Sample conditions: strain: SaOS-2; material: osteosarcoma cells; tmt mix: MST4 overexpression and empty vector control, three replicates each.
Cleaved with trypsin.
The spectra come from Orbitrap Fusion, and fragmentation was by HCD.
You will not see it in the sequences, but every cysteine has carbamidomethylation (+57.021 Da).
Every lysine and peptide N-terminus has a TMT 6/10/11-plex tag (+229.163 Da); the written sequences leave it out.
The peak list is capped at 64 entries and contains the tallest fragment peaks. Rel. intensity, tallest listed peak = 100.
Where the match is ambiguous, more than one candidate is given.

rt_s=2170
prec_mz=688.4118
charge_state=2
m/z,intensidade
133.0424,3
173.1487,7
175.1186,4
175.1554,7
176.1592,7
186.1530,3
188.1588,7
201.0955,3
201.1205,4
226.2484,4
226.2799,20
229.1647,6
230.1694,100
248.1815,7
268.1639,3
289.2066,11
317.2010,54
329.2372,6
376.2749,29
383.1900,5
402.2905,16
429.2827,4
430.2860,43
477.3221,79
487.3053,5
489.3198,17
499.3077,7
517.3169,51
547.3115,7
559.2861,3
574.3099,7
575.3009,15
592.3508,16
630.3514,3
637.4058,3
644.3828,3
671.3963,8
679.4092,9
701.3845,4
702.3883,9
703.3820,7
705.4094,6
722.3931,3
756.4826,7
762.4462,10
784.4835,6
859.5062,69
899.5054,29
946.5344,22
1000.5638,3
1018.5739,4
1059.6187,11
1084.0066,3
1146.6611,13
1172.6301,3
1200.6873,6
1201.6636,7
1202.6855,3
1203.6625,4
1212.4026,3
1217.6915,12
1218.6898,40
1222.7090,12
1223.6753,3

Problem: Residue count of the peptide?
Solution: Length: 9 residues.

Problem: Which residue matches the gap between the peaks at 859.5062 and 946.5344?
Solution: They sit 87.0282 apart, and that matches serine (S) (residue mass 87.0320).

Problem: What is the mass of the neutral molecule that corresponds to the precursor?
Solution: Take the m/z, subtract 1.00728, multiply what remains by 2, and you get 1374.809 Da.

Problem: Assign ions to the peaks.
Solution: {"230.1694": "tag ion", "477.3221": "y2", "859.5062": "y6", "317.2010": "b1", "517.3169": "b3", "430.2860": "b2", "376.2749": "y1", "899.5054": "b7", "946.5344": "y7", "489.3198": "a3", "592.3508": "y3", "402.2905": "a2", "1059.6187": "y8", "289.2066": "a1", "762.4462": "y5", "679.4092": "prec-H2O 2+", "671.3963": "b5", "499.3077": "b3-H2O", "756.4826": "a6", "784.4835": "b6", "383.1900": "internal-PGLD", "1000.5638": "b8", "268.1639": "internal-PGL"}

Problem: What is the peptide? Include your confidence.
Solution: SLSPGLDTK 0.99

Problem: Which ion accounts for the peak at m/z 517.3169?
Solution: It is b3 at m/z 517.3169: the first 3 residues (SLS), charge 1+.